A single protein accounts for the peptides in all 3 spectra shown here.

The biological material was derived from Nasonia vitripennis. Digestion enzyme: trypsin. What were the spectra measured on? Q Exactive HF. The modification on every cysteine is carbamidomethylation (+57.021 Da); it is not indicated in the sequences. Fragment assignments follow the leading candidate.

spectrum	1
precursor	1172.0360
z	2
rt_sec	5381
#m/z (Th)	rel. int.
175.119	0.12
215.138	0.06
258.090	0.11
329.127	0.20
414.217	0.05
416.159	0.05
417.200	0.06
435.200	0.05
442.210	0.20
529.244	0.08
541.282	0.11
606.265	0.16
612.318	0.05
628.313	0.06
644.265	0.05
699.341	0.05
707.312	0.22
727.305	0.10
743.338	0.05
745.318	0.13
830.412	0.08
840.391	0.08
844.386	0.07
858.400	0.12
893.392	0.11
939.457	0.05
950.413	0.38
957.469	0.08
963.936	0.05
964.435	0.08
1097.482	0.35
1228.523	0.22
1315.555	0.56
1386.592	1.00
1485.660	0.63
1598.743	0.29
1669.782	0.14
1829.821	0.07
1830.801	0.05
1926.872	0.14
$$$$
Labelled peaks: 175.119 is y_1, 215.138 is b_2, 258.090 is PC internal, 329.127 is PCA internal, 416.159 is SPCA internal, 417.200 is b_4, 435.200 is y_3, 442.210 is PCAL internal, 541.282 is PCALV internal, 606.265 is y_5, 612.318 is PCALVA internal, 707.312 is y_6, 727.305 is b_7-H2O, 743.338 is y_13++, 745.318 is b_7, 830.412 is a_8, 840.391 is b_8-H2O, 858.400 is b_8, 893.392 is y_7, 939.457 is b_9-H2O, 950.413 is y_8, 957.469 is b_9, 963.936 is y_17++, 964.435 is y_17++ 13C, 1097.482 is y_9, 1228.523 is y_10, 1315.555 is y_11, 1386.592 is y_12, 1485.660 is y_13, 1598.743 is y_14, 1669.782 is y_15, 1829.821 is y_16, 1926.872 is y_17
Ranking: {"LTDSPCALVASMFGWTGNMER": 0.99}

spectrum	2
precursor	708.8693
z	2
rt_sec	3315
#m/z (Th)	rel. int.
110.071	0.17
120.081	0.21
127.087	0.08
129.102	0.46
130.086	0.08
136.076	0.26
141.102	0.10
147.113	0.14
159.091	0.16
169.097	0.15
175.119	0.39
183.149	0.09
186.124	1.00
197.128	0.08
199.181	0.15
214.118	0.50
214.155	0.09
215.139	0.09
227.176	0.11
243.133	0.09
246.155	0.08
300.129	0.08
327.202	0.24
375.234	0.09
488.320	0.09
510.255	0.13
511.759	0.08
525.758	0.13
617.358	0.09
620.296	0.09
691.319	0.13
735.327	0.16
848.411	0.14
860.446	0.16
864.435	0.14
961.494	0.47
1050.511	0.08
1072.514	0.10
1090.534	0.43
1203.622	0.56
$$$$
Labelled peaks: 175.119 is y_1, 186.124 is a_2, 214.118 is b_2, 215.139 is LE-CO internal, 243.133 is LE internal, 327.202 is b_3, 375.234 is y_3, 488.320 is y_4, 617.358 is y_5, 860.446 is y_7, 961.494 is y_8, 1090.534 is y_9, 1203.622 is y_10
Ranking: {"NVLETNEELSIR": 0.99}

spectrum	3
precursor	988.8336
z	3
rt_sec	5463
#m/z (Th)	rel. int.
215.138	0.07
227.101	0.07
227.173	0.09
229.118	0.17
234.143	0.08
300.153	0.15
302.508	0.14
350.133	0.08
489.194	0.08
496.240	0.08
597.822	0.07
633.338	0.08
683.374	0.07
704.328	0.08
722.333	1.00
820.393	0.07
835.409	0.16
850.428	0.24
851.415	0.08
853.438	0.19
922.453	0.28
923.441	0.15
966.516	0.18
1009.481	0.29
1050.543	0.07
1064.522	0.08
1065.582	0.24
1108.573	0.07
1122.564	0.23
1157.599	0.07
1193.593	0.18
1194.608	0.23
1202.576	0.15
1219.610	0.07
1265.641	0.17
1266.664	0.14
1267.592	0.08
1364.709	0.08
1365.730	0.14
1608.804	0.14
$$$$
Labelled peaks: 227.101 is PE internal, 229.118 is EV internal, 234.143 is y_2, 300.153 is VEA internal, 350.133 is GYE internal, 489.194 is PEFD internal, 496.240 is y_4, 597.822 is b_10++, 633.338 is b_11++, 704.328 is y_6-H2O, 722.333 is y_6, 835.409 is y_7, 853.438 is b_7, 922.453 is y_8, 966.516 is b_8, 1009.481 is y_9, 1065.582 is b_9, 1122.564 is y_10, 1193.593 is y_11, 1194.608 is y_21++, 1608.804 is b_14
Ranking: {"KGYEVLYLVEAVDEYALSSIPEFDSK": 0.99}

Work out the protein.
Heat shock protein 83 (100114164, A0A7M7G1R4).

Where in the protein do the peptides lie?
NVLETNEELSIR (125-136), KGYEVLYLVEAVDEYALSSIPEFDSK (563-588), LTDSPCALVASMFGWTGNMER (641-661).

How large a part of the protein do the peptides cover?
59 of 790 residues (7%).